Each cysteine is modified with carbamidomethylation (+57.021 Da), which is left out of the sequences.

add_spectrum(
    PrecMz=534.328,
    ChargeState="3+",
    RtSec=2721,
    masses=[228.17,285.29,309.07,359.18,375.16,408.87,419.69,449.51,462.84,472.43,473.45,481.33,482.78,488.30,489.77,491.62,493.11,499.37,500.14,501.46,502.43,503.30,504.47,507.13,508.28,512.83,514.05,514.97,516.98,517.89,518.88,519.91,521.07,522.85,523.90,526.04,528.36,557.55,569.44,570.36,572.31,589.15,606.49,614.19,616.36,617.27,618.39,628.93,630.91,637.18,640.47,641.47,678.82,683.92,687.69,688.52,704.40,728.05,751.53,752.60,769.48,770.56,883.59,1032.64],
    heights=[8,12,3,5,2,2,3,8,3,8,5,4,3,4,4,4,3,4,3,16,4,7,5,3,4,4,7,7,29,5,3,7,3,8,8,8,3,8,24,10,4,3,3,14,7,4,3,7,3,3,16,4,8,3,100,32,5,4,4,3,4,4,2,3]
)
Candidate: VKFITDKEAPLLAR [75%]; else VKFITDKEAPLIAR [20%]
Mass alone cannot separate the I and L versions.
Neutral mass: 1599.962 Da
Labelled peaks, assuming the first: y12++ 687.69; b9++ 516.98; y5 569.44; y13+++ 501.46; y6 640.47; y11++ 614.19; y5++ 285.29; y5 13C 570.36; y8++ 449.51; b2 228.17; b6 704.40; b8++ 481.33; b4 488.30; y7 769.48; y6 13C 641.47; b9 1032.64

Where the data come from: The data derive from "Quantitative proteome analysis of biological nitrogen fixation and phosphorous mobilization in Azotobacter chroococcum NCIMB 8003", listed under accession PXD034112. Conditions of this sample: organism: Azotobacter chroococcum; strain: NCIMB 8003; material: cells. Digested with trypsin. The mass spectrometer used was Orbitrap Fusion, with CID as the fragmentation method. Expect fragment mass errors of up to 0.5 m/z.